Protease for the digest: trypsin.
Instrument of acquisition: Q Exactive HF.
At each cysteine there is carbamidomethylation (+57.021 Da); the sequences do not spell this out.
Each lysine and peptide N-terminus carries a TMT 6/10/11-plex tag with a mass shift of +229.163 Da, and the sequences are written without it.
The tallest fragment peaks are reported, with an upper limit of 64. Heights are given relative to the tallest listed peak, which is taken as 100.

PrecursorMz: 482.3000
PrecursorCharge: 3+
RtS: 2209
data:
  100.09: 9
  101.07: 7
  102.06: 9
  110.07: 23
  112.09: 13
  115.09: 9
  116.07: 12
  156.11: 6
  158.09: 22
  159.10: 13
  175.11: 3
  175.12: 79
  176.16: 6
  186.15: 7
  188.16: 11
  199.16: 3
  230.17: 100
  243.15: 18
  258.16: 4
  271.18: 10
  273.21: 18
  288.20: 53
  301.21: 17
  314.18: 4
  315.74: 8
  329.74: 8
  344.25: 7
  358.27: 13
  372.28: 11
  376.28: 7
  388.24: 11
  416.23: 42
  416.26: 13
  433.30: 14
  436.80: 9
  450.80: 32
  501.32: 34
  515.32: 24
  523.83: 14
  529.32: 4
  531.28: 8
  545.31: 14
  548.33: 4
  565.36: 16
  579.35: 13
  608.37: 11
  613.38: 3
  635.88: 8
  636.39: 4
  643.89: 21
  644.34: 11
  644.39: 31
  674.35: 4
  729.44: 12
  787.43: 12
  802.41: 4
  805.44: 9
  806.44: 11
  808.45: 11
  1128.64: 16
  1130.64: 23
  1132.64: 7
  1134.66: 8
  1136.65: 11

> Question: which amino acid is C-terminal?
Arginine (R).

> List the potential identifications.
#1 AKLEEQLR 90%

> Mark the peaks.
imm Q 101.07, imm E 102.06, imm R-NH3 112.09, y1-NH3 158.09, y1 175.12, whole tag 230.17, y2-NH3 271.18, a1 273.21, y2 288.20, b1 301.21, b2^2 329.74, y3 416.26, b4^2 450.80, b5^2 515.32, y4 545.31, b6^2 579.35, y5 674.35, KLEE internal 729.44, y6 787.43

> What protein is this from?
GrpE protein homolog 1, mitochondrial (Grpel1, Q99LP6), residues 65 to 72.